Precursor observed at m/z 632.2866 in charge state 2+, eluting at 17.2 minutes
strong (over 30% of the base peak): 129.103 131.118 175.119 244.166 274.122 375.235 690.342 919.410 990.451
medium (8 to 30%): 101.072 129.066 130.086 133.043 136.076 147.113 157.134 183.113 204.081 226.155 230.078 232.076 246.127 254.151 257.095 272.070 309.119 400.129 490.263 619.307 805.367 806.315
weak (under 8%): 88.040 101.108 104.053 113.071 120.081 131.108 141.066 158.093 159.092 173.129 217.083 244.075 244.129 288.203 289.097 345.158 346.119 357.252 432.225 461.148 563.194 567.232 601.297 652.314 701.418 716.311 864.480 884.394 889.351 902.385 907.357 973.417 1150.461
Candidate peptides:
* LC[Carbamidomethyl]ANDAEDSLR: almost certain, 99%
Mods: carbamidomethylation on C2
Mass error: +2.0 ppm
Share of listed intensity explained: 40%
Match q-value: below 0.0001
Protein match: GPI inositol-deacylase (Pgap1, Q3UUQ7)
Taxon: Mus musculus
Neutral mass: 1262.559 Da
Order taken from the database: L1-C2
Annotated peaks: y9 = 990.451; b2 = 274.122; y8 = 919.410; y6 = 690.342; y3 = 375.235; y1 = 175.119; a2 = 246.127; imm(C(cam)) = 133.043; y7 = 805.367; y5 = 619.307; y4 = 490.263; y9-17 = 973.417; y8-17 = 902.385; y10-17^2 = 567.232; int. C[Carbamidomethyl]AN = 346.119; y2 = 288.203; y1-17 = 158.093; imm(D) = 88.040; b3 = 345.158; int. C[Carbamidomethyl]AND = 461.148; y5-18 = 601.297

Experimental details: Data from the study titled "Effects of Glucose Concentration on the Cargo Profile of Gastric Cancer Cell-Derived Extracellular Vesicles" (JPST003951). Origin (species): Mus musculus. Recorded for this sample: strain: GAN-KP gastric cancer cells; material: extracellular vesicles from conditioned medium. Protease used: trypsin. Source instrument: Q Exactive.